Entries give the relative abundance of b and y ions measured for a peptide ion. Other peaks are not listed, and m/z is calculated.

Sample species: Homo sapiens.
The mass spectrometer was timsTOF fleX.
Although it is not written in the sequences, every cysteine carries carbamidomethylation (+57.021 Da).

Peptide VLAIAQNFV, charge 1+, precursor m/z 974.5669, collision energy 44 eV
284.20	999	b3
468.32	639	b5
507.26	587	y4
578.29	525	y5
596.38	443	b6
691.38	484	y6
710.42	443	b7
762.41	639	y7
857.49	247	b8

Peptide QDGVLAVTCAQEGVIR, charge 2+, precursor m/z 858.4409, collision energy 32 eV
288.20	637	y2
301.11	725	b3
444.29	866	y4
513.27	663	b5
584.30	513	b6
683.37	407	b7
701.39	336	y6
772.43	239	y7
784.42	256	b8
932.46	451	y8
944.45	495	b9
1015.49	327	b10
1033.51	911	y9
1132.58	521	y10
1203.61	318	y11
1316.70	999	y12

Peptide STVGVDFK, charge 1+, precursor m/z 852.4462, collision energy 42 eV
294.18	463	y2
345.18	739	b4
409.21	608	y3
444.25	984	b5
508.28	999	y4
559.27	709	b6
565.30	854	y5
664.37	999	y6
706.34	782	b7

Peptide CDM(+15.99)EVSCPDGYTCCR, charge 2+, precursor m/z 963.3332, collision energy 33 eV
495.18	155	y3
552.14	620	b4
596.23	542	y4
651.21	999	b5
738.24	474	b6
816.31	396	y6
898.27	870	b7
931.34	465	y7
1028.39	456	y8
1110.35	215	b9
1188.42	500	y9
1275.46	267	y10
1330.44	327	b11
1431.49	431	b12

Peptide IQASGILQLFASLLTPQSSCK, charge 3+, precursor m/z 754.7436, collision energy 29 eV
570.32	602	b6
683.41	849	b7
706.32	835	y6
790.41	712	y14^2
807.37	849	y7
811.47	999	b8
920.45	712	y8
1011.04	821	y19^2
1120.57	438	y10
1142.66	931	b11

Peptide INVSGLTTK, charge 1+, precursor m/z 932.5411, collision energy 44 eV
349.21	571	y3
471.26	856	b5
584.34	999	b6
606.35	519	y6
685.39	986	b7
786.44	675	b8
819.46	636	y8

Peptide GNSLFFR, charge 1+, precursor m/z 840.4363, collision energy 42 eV
259.10	364	b3
322.19	787	y2
372.19	564	b4
519.26	917	b5
582.34	999	y4

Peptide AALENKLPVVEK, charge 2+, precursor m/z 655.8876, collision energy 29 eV
276.16	799	y2
375.22	285	y3
571.34	714	y5
684.43	899	y6
740.43	585	b7
812.52	128	y7
926.57	871	y8
1035.62	657	b10
1055.61	999	y9
1164.66	642	b11

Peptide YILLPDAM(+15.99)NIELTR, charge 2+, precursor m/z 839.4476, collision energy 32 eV
276.17	550	y2
389.25	714	y3
518.29	928	y4
933.48	734	b8
1160.60	459	b10
1288.66	245	y11
1402.73	999	b12

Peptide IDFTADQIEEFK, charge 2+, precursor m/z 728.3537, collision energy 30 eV
229.12	593	b2
294.18	598	y2
376.19	435	b3
423.22	451	y3
477.23	497	b4
548.27	339	b5
552.27	502	y4
663.30	265	b6
665.35	288	y5
791.36	361	b7
793.41	73	y6
904.44	344	b8
908.44	485	y7
979.47	999	y8
1033.48	350	b9
1080.52	378	y9
1162.53	124	b10
1227.59	655	y10
1342.62	51	y11

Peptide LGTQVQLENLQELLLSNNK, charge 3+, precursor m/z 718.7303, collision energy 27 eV
375.20	721	y3
400.22	342	b4
462.23	435	y4
499.29	675	b5
575.31	749	y5
627.35	684	b6
688.40	999	y6
707.88	777	y12^2
740.43	555	b7
801.48	611	y7
869.47	231	b8
930.53	333	y8
983.52	194	b9
1058.58	83	y9
1096.60	444	b10

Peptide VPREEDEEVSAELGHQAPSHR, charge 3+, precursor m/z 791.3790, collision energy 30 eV
496.26	393	y4
567.30	342	y5
611.31	361	b5
695.36	361	y6
889.44	567	y8
1002.52	999	y9
1099.51	451	b20^2
1131.57	496	y10
1370.61	58	b12

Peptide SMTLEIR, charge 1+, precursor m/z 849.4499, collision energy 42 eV
219.08	999	b2
288.20	701	y2
433.21	584	b4
562.25	935	b5
762.42	861	y6